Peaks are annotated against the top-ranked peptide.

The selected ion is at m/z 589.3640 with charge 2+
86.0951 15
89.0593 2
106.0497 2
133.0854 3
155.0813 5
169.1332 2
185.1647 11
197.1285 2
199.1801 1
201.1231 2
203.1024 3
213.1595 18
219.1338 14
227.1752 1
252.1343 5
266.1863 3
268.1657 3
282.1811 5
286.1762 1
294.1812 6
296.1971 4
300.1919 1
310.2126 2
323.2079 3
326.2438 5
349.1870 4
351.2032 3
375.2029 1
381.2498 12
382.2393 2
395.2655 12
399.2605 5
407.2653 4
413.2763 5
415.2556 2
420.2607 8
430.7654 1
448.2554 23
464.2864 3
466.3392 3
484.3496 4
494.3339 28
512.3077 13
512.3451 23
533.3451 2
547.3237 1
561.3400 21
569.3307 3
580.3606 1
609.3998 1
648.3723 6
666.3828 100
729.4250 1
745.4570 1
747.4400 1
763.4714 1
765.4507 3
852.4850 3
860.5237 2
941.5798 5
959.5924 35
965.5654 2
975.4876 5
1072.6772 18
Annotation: imm L/I = 86.0951; y1 = 106.0497; PG internal = 155.0813; VP-CO internal = 169.1332; a2 = 185.1647; VP internal = 197.1285; LL-CO internal = 199.1801; y2-H2O = 201.1231; b2 = 213.1595; y2 = 219.1338; LL internal = 227.1752; PGP internal = 252.1343; PPV internal = 294.1812; y3-H2O = 300.1919; PVL internal = 310.2126; b3 = 326.2438; PGPP internal = 349.1870; VPGP internal = 351.2032; b4-H2O = 395.2655; PPVL internal = 407.2653; b4 = 413.2763; y4 = 415.2556; PGPPV internal = 448.2554; a5 = 484.3496; b5-H2O = 494.3339; y5 = 512.3077; b5 = 512.3451; PGPPVL internal = 561.3400; y6 = 569.3307; precursor-H2O 2+ = 580.3606; b6 = 609.3998; y7-H2O = 648.3723; y7 = 666.3828; b8-H2O = 745.4570; y8-H2O = 747.4400; b8 = 763.4714; y8 = 765.4507; y9 = 852.4850; b9 = 860.5237; b10-H2O = 941.5798; b10 = 959.5924; y10 = 965.5654; b11 = 1072.6772
Top candidate: VLLSVPGPPVLS (99%)
Molecular formula: C56H96N12O15; Backbone bonds with an ion: 10 of 11; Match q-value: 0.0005; Observed mass: 1176.713 Da

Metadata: Origin (species): Homo sapiens. Sample details: run type: fraction series; strain: SK-N-MC expressing HLA-A*02:01; material: cells; health: Ewing sarcoma; treatment: untreated; extract: HLA class I peptides (bb7.2 immunoprecipitation); fraction: 8. Which protease was used? None; the peptides were measured undigested. The peptides were measured on Orbitrap Fusion.